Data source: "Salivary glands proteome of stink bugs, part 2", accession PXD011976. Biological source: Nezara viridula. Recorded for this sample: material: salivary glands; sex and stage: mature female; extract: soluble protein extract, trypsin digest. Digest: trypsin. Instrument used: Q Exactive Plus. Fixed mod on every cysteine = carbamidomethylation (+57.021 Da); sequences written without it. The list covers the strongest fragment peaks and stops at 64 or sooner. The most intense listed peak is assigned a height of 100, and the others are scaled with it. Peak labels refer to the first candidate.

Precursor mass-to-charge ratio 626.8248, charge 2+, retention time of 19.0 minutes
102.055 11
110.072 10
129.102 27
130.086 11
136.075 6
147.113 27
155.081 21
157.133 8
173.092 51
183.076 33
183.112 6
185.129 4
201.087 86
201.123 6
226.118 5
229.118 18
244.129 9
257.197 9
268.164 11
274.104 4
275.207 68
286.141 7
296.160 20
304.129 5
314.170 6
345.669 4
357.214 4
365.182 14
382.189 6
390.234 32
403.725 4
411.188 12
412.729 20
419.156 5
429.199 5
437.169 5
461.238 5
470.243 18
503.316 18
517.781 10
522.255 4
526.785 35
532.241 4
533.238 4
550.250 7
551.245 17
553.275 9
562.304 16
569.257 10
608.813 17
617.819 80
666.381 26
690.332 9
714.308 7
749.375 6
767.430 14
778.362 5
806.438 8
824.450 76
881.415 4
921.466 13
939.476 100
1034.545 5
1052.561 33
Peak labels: [(147.113, "y1 +K"), (275.207, "y2 +K"), (390.234, "y3 +D"), (503.316, "y4 +I"), (666.381, "y5 +Y"), (767.430, "y6 +T"), (824.450, "y7 +G"), (412.729, "y7++"), (939.476, "y8 +D"), (470.243, "y8++"), (1052.561, "y9 +L"), (526.785, "y9++"), (562.304, "y10++ +A"), (201.087, "b2 +EA"), (314.170, "b3 +L"), (429.199, "b4 +D"), (129.102, "y1-H2O"), (130.086, "y1-NH3"), (257.197, "y2-H2O"), (806.438, "y7-H2O"), (403.725, "y7-H2O++"), (921.466, "y8-H2O"), (461.238, "y8-H2O++"), (1034.545, "y9-H2O"), (517.781, "y9-H2O++"), (183.076, "b2-H2O"), (296.160, "b3-H2O"), (411.188, "b4-H2O"), (569.257, "b6-H2O"), (102.055, "a1"), (173.092, "a2"), (617.819, "precursor-H2O++"), (157.133, "int AL-CO"), (185.129, "int AL"), (201.123, "int LD-CO"), (229.118, "int LD"), (244.129, "int DK"), (274.104, "int DGT"), (286.141, "int LDG"), (357.214, "int IDK"), (437.169, "int DGTY"), (136.075, "immonium Y")]
Rank 1: EALDGTYIDKK
Certainty: 0.99
Monoisotopic mass: 1251.6347 Da
Backbone bonds with an ion: 10 of 10
Protein's organism: Nezara viridula